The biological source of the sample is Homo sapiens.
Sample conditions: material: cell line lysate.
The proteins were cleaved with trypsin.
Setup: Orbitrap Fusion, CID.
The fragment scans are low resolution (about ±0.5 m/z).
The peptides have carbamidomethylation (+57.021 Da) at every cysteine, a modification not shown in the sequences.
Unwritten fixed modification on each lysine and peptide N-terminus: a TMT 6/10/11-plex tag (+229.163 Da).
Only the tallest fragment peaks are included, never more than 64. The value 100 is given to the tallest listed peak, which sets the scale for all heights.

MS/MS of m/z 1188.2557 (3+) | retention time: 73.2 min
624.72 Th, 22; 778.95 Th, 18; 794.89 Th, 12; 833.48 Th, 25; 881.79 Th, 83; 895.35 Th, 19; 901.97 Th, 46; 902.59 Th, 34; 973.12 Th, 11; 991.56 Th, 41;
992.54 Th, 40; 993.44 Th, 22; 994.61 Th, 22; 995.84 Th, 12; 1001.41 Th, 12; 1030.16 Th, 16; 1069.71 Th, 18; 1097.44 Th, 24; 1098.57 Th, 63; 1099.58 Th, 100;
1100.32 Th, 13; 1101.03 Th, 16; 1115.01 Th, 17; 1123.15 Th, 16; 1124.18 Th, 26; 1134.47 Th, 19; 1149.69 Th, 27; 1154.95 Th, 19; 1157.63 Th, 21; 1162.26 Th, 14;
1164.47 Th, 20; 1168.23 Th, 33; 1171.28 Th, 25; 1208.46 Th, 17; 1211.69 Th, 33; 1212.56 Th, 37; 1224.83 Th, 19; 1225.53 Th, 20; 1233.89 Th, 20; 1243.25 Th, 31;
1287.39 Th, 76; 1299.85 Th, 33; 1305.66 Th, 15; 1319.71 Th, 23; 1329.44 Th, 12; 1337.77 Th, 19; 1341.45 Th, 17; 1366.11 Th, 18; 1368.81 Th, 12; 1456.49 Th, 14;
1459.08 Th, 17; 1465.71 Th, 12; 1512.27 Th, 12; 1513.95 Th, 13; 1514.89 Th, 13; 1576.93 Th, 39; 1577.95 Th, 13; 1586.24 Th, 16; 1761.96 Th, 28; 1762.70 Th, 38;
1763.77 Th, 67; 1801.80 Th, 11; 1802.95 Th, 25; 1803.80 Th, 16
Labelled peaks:
| m/z | ion |
|---|---|
| 833.48 | b5 |
| 881.79 | b13(2+) |
| 991.56 | b7 |
| 994.61 | y14(2+) |
| 1001.41 | y6 |
| 1098.57 | y7 |
| 1123.15 | y16(2+) |
| 1124.18 | b17-H2O(2+) |
| 1211.69 | y8 |
| 1366.11 | y21(2+) |
| 1761.96 | b13 |
| 1801.80 | y13 |
Putative peptide: IFETLGTPTEEQWPDMCSLPDYVTFK
Conf.: fairly high
Lower-ranked matches: none found
Chemical formula: C157[13C]8H246N32[15N]2O49S2; Order not fixed by the main ion series: I1-L5, G6-T7, P8-E10, E11-Q12, P14-S18, D21-K26